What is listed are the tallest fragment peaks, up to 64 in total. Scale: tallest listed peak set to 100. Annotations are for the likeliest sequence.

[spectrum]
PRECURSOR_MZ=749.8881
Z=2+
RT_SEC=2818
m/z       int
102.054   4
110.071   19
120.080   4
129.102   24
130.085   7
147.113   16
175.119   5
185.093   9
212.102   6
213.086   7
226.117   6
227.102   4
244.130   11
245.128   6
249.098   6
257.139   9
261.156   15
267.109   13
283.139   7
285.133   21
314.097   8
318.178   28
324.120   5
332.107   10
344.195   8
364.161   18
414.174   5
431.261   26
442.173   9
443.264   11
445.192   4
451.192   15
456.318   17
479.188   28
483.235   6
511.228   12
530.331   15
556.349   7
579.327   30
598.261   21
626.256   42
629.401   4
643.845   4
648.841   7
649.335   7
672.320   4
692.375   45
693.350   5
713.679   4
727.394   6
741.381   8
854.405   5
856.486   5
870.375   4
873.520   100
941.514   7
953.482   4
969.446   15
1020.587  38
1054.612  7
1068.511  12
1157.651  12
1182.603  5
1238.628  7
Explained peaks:
ion	m/z
E immonium	102.05
H immonium	110.07
F immonium	120.08
y1-H2O	129.10
y1-NH3	130.09
y1	147.11
a2	185.09
b2	213.09
int. PE	227.10
y2-NH3	244.13
int. FP	245.13
int. EH-H2O	249.10
int. HF-CO	257.14
y2	261.16
int. EH	267.11
int. HF	285.13
y3	318.18
b3-H2O	324.12
int. PFV	344.20
int. PEH	364.16
int. EHF	414.17
y4	431.26
int. PFVV	443.26
a4	451.19
b4	479.19
int. PEHF	511.23
y5	530.33
int. PFVVL	556.35
y10 2+	579.33
a5	598.26
b5	626.26
y6	629.40
y11 2+	643.85
y12 2+	692.38
precursor-NH3 2+	741.38
y8-NH3	856.49
b7	870.38
y8	873.52
b8	969.45
y9	1020.59
b9	1068.51
y10	1157.65
b11	1238.63
Call: DPEHFPFVVLGNK, 99%
PTMs: none
Calculated monoisotopic mass: 1497.7616 Da
Mass error: +0.0 ppm
Share of listed intensity explained: 84%
Bond coverage: 11 of 12
Neutral mass: 1497.762 Da
Residues the ladder does not order: P6-F7

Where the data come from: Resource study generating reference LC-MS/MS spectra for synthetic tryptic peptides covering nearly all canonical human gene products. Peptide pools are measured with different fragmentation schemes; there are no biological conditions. Fragmented by HCD. The peptides are synthetic standards.